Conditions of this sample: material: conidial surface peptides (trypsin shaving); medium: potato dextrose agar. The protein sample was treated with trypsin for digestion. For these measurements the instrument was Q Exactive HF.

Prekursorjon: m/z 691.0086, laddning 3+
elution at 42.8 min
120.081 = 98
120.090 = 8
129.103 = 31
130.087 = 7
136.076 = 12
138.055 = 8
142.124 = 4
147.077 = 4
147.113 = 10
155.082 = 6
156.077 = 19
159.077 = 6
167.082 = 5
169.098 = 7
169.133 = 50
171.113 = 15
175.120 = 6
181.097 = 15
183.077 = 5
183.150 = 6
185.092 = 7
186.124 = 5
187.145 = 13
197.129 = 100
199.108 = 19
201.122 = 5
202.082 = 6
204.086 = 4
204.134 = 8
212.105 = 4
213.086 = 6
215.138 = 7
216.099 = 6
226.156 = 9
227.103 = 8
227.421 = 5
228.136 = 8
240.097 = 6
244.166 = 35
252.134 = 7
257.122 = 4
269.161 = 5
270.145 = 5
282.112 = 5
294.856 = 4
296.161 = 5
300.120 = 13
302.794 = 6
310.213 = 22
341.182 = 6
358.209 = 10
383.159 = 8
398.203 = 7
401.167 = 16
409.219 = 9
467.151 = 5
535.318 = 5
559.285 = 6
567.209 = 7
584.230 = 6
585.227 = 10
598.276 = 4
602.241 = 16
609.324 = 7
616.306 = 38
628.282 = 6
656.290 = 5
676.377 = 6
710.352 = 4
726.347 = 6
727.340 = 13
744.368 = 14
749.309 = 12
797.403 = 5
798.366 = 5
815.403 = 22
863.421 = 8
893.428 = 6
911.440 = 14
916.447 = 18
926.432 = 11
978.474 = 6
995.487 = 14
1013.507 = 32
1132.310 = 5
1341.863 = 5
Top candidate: PVIPSDTSNFPTAQGSNNPK
ID confidence: secure, 99%
Formula: C89H139N25O32
Error: +1.0 ppm
Matched intensity: 69%
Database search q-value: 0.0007
Source protein: Uncharacterized protein (ALT_1119, A0AAN4T7D5)
Marked peaks:
* 197.129 = b2
* 120.081 = immonium F
* 169.133 = a2
* 616.306 = y6
* 244.166 = y2
* 1013.507 = y10
* 129.103 = y1-18
* 310.213 = b3
* 815.403 = y8
* 199.108 = int. PT
* 916.447 = y9
* 602.241 = int. PSDTSN
* 401.167 = int. PSDT
* 171.113 = int. PT-28
* 181.097 = int. PT-18
* 744.368 = y7
* 995.487 = y10-18
* 911.440 = b9
* 300.120 = int. PSD
* 727.340 = y7-17
* 147.113 = y1
* 358.209 = y3
* 226.156 = y2-18
* 185.092 = int. PS
* 130.087 = y1-17
* 252.134 = int. PTA-18
* 398.203 = int. PTAQ
* 609.324 = b6
* 341.182 = y3-17
* 202.082 = int. SN
* 726.347 = y7-18
* 978.474 = y19-18^2+
* 559.285 = y5
* 167.082 = int. PS-18
* 797.403 = b8
* 270.145 = int. PTA
* 257.122 = int. AQG
* 212.105 = int. NP